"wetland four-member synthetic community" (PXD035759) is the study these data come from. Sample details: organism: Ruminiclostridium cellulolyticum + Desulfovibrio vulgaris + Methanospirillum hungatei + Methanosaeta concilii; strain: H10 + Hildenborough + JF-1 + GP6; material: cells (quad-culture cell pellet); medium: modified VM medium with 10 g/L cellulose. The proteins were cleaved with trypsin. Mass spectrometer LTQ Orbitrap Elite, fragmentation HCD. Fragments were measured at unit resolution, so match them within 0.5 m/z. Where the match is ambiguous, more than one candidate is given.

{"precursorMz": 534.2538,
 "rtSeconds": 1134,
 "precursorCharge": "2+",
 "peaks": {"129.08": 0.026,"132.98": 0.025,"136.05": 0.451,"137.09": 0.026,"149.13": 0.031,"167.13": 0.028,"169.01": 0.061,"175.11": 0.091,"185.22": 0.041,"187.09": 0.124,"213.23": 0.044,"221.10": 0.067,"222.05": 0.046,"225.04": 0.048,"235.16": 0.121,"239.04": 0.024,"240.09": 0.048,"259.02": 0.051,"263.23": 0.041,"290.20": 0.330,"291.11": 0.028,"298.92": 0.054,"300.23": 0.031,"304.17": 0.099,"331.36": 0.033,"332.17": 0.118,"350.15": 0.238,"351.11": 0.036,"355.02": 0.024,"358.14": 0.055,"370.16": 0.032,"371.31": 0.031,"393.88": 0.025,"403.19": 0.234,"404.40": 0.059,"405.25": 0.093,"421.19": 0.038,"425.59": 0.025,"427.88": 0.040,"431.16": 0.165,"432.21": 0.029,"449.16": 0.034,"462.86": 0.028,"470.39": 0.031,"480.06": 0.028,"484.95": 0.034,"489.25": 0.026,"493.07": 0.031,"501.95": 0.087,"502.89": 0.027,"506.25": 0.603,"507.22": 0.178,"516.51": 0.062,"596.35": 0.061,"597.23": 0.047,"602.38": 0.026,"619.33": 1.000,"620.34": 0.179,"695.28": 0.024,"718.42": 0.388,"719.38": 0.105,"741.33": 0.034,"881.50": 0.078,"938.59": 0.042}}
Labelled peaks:
y1 +R	175.11
y2 +D	290.20
y3 +D	405.25
y4 +T	506.25
y5 +I	619.33
y6 +V	718.42
y7 +Y	881.50
b2 +EG	187.09
b3 +Y	350.15
b4 +V	449.16
y4-NH3	489.25
y5-NH3	602.38
b2-H2O	169.01
b3-H2O	332.17
b4-H2O	431.16
a4	421.19
immonium Y	136.05
b3 isotope	351.11
b4-H2O isotope	432.21
y4 isotope	507.22
y5 isotope	620.34
y6 isotope	719.38
Proposed peptide: EGYVITDDR
Assignment confidence: firm, 99%
Modifications: none; Formula: C45H70N12O18; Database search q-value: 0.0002; From protein: Thioredoxin reductase (Ccel_1779, B8I2Y7); Measured neutral mass: 1066.493 Da